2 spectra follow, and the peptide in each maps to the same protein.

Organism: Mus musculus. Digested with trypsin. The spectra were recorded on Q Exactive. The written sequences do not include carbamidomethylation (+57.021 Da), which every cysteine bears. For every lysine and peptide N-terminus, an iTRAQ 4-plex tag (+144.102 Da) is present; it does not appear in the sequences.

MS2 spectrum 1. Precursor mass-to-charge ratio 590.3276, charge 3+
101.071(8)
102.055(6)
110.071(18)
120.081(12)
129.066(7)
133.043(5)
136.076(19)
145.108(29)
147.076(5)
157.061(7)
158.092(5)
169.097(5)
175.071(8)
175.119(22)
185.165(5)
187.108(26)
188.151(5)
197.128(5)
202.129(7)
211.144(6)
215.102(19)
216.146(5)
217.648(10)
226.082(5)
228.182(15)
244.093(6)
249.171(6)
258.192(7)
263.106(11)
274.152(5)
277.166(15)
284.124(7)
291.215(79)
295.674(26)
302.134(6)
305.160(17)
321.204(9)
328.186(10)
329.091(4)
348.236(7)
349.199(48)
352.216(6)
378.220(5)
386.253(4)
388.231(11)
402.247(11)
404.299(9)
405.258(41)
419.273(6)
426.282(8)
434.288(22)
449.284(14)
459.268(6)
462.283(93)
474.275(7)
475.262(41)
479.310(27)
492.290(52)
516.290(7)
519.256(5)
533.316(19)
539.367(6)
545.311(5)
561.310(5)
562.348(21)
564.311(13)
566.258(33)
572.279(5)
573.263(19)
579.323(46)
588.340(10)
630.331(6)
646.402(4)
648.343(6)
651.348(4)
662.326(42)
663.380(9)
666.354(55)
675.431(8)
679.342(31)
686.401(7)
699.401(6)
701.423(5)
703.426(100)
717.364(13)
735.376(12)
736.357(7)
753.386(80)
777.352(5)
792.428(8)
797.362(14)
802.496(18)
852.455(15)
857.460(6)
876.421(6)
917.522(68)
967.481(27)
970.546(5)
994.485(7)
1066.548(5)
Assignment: GFIQIVDVSSSSNK
Match confidence: very high
Close rivals: n/a
Marked peaks: 101.071 is imm(Q) | 120.081 is imm(F) | 145.108 is intact tag | 147.076 is internal-SS-CO | 157.061 is internal-SS-H2O | 169.097 is internal-VS-H2O | 175.071 is internal-SS | 187.108 is internal-VS | 202.129 is b1+ | 215.102 is internal-VD | 284.124 is internal-DVS-H2O | 291.215 is y1+ | 302.134 is internal-DVS | 321.204 is a2+ | 328.186 is internal-IVD | 349.199 is b2+ | 388.231 is y2-NH3+ | 405.258 is y2+ | 434.288 is a3+ | 462.283 is b3+ | 474.275 is y3-H2O+ | 475.262 is y3-NH3+ | 492.290 is y3+ | 561.310 is y4-H2O+ | 579.323 is y4+ | 648.343 is y5-H2O+ | 666.354 is y5+ | 675.431 is a5+ | 686.401 is b5-NH3+ | 703.426 is b5+ | 735.376 is y6-H2O+ | 736.357 is y6-NH3+ | 753.386 is y6+ | 802.496 is b6+ | 852.455 is y7+ | 917.522 is b7+ | 967.481 is y8+ | 1066.548 is y9+

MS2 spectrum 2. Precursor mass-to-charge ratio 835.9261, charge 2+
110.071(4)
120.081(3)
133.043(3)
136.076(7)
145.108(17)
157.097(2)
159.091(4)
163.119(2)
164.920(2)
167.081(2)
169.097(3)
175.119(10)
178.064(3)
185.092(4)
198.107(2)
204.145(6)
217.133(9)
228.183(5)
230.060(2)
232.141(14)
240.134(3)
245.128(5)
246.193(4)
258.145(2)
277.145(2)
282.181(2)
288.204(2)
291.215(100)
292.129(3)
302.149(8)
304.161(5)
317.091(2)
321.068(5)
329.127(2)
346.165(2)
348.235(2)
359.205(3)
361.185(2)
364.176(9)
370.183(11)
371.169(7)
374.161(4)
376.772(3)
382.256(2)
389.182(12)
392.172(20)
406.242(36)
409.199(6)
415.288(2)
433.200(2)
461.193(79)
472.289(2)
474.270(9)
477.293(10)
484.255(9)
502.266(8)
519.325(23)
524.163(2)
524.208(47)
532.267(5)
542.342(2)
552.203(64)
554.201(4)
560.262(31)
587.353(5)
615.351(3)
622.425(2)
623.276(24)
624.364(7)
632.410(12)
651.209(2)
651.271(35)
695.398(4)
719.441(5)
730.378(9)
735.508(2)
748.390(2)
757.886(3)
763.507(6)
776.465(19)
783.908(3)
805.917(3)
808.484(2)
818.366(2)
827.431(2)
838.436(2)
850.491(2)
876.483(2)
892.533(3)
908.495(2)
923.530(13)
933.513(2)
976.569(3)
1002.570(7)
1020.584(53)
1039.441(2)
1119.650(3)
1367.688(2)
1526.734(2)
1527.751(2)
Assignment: SCCVPFGSLIDK
Match confidence: very high
Close rivals: n/a
Marked peaks: 120.081 is imm(F) | 133.043 is imm(C(cam)) | 145.108 is intact tag | 204.145 is a1+ | 217.133 is internal-PF-CO | 232.141 is b1+ | 240.134 is internal-GSL-H2O | 245.128 is internal-PF | 258.145 is internal-GSL | 291.215 is y1+ | 292.129 is internal-FGS | 302.149 is internal-PFG | 321.068 is internal-CC | 364.176 is a2+ | 374.161 is b2-H2O+ | 389.182 is internal-PFGS | 392.172 is b2+ | 406.242 is y2+ | 502.266 is internal-PFGSL | 519.325 is y3+ | 524.208 is a3+ | 552.203 is b3+ | 615.351 is internal-PFGSLI | 623.276 is a4+ | 632.410 is y4+ | 651.271 is b4+ | 719.441 is y5+ | 776.465 is y6+ | 923.530 is y7+ | 1002.570 is y8-H2O+ | 1020.584 is y8+ | 1039.441 is b8+ | 1119.650 is y9+

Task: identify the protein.
Patched domain-containing protein 3 (Ptchd3, Q0EEE2).

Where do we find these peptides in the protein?
SCCVPFGSLIDK (521-532), GFIQIVDVSSSSNK (705-718).

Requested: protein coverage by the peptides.
Sequence coverage: 26/906 residues, 3%.